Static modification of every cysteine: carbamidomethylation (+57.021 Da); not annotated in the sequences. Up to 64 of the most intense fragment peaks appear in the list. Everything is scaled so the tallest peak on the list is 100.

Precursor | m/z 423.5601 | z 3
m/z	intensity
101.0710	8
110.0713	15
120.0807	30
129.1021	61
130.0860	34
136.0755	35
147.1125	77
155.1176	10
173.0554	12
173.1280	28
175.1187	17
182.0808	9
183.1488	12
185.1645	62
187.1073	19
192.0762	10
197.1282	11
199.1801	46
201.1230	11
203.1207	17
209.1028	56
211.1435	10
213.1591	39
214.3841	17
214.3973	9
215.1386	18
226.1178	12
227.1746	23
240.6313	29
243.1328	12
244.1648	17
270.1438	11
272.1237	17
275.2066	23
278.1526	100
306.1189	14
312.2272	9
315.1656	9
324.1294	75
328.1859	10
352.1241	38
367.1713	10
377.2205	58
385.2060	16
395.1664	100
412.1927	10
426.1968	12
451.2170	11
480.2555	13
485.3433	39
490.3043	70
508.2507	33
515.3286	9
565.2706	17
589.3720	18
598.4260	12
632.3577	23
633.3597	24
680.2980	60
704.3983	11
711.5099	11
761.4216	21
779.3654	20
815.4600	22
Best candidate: AHDAIGDVLVMK
Certainty: almost certain
Mods: none
Formula: C55H93N15O17S
Calculated monoisotopic mass: 1267.6595 Da
Share of listed intensity explained: 61%
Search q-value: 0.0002
Precursor neutral mass: 1267.658 Da
Residues the ladder does not order: A1-H2
Matched peaks: {"110.07": "imm. H", "129.10": "y1-H2O", "130.09": "y1-NH3", "147.11": "y1", "173.06": "int. GD", "185.16": "int. VL-CO", "209.10": "b2", "213.16": "int. VL", "272.12": "int. GDV", "278.15": "y2", "306.12": "b3-H2O", "312.23": "int. VLV", "324.13": "b3", "328.19": "int. DVL", "367.17": "a4", "377.22": "y3", "385.21": "int. IGDV", "395.17": "b4", "480.26": "a5", "490.30": "y4", "508.25": "b5", "565.27": "b6", "589.37": "y5", "680.30": "b7", "704.40": "y6", "761.42": "y7", "779.37": "b8"}

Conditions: Recorded for this sample: organism: microbial mat metagenome (Epsilon- and Gammaproteobacteria); material: filamentous microbial biofilm; setting: shallow-water marine gas vent, about 3 m depth; extract: total protein, Laemmli buffer and urea, in-gel trypsin digest; method: label-free nanoLC-MS/MS, C18, Q Exactive HF, data-dependent acquisition. Cleaved with trypsin.